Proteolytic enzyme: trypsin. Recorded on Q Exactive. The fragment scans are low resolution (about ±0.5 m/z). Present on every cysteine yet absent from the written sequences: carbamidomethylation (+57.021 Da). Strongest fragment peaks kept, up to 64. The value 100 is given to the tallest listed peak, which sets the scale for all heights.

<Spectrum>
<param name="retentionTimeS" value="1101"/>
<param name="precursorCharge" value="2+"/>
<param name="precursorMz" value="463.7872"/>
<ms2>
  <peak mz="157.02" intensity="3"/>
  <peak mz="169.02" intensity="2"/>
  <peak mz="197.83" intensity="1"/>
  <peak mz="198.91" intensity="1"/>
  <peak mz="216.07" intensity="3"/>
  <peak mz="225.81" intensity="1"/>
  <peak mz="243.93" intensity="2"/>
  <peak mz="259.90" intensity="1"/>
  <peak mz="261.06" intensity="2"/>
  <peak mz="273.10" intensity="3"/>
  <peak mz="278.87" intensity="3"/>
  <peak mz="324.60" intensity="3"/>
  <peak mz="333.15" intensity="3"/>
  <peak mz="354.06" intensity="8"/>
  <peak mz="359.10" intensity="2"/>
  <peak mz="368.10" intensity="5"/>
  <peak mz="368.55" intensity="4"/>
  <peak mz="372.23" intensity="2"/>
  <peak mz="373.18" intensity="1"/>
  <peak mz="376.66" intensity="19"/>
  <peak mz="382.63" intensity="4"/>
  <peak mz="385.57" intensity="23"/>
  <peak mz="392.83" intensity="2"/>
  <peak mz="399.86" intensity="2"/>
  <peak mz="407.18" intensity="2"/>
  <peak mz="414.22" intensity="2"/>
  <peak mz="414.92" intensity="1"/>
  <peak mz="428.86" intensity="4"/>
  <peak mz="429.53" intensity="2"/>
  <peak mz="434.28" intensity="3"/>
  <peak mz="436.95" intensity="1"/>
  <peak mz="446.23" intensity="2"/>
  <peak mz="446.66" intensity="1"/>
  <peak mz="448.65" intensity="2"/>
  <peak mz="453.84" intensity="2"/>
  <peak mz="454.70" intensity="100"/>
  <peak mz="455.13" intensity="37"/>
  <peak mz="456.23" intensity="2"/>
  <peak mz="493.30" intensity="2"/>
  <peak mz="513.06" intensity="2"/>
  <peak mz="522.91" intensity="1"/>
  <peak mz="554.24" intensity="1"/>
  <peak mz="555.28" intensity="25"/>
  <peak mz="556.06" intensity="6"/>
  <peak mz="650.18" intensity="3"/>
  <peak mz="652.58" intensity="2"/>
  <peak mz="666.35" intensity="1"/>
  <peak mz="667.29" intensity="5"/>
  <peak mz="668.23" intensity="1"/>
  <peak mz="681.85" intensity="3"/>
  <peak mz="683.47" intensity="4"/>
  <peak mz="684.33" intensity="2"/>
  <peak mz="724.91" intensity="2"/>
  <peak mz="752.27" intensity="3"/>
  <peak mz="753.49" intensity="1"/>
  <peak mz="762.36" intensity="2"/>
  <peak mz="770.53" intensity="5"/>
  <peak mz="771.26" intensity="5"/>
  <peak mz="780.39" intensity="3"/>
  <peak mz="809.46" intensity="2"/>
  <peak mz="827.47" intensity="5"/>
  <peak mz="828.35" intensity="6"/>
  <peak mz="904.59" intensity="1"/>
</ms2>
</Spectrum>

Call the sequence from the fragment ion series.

The precursor has m/z 463.7872 and charge 2+, which gives a neutral mass of 925.560 Da.

y series, read from the C-terminus, starting from water plus a proton (19.018):
y? 555.28: +536.26 = a gap of unknown composition
y? 683.47: +128.19 = K/Q
y? 770.53: +87.06 = S
y? 827.47: +56.94 = G
Step from the final y ion to the whole peptide (MH+): 99.10 = V

Starting from a proton (1.007), the b series reads from the N-terminus:
b? 157.02: +156.01 = a gap that could be R, or G + V
b? 667.29: +510.27 = a gap of unknown composition
b? 780.39: +113.10 = L/I
MH+ less water exceeds the last b ion by 128.17, corresponding to K/Q

Between the cleavages of b 667.29 and y 555.28, by the precursor mass: 295.00 = a gap of unknown composition

Reading, N- to C-terminus: VGS(K/Q)[gap 295.00]L(K/Q) (unresolved stretches are given as masses). Leu and Ile weigh the same, so both are written L.

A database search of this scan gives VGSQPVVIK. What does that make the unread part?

Gap 295.00 -> PVV (295.190)
Peptide mass: 925.560 Da (calculated).

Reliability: 99%
Identified fragments:
  454.70 prec-H2O++
  555.28 y5
  385.57 y7++
  376.66 y7-H2O++
  354.06 b4-H2O
  667.29 b7
  770.53 y7
  827.47 y8
  683.47 y6
  780.39 b8
  157.02 b2
  216.07 a3
  762.36 b8-H2O
  809.46 y8-H2O
  414.22 y8++
  684.33 y6 iso1
  668.23 b7 iso1